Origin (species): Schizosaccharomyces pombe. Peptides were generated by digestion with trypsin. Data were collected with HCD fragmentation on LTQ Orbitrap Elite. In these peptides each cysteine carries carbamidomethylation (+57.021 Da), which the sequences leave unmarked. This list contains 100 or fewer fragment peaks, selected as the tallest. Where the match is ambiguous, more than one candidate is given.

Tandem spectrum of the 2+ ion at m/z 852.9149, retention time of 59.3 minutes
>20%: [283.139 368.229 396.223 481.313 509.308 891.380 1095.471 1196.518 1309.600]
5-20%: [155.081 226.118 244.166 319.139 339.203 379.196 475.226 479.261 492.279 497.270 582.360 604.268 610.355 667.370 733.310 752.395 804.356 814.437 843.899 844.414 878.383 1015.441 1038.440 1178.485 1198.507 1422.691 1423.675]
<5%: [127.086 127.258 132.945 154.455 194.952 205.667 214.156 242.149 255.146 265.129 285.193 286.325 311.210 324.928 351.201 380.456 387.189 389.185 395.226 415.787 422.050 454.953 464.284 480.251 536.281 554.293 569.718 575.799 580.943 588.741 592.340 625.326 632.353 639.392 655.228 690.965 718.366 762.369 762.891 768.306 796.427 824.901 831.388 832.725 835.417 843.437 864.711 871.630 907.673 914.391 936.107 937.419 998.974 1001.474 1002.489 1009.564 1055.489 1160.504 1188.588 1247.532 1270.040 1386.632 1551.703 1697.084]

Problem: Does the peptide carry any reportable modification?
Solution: The answer is no.

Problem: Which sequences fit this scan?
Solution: GPQLITGFSAEEGVHY 0.99

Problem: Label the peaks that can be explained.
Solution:
a2 127.086
b2 155.081
internal QL-28 214.156
internal PQ 226.118
internal QL 242.149
a3 255.146
b3-18 265.129
b3 283.139
y2 319.139
internal PQL 339.203
a4 368.229
b4-17 379.196
b4 396.223
y4 475.226
a5 481.313
b5-17 492.279
b5 509.308
a6 582.360
b6-18 592.340
y5 604.268
b6 610.355
b7 667.370
y6 733.310
b15^2 762.369
b8-18 796.427
y7 804.356
b8 814.437
parent-18^2 843.899
y8 891.380
y9 1038.440
y10 1095.471
y11 1196.518
y12 1309.600
y13 1422.691

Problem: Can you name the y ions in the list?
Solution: y2, y4, y5, y6, y7, y8, y9, y10, y11, y12 and y13.

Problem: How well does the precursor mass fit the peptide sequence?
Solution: Theoretical m/z 852.9150; mass error -0.1 ppm.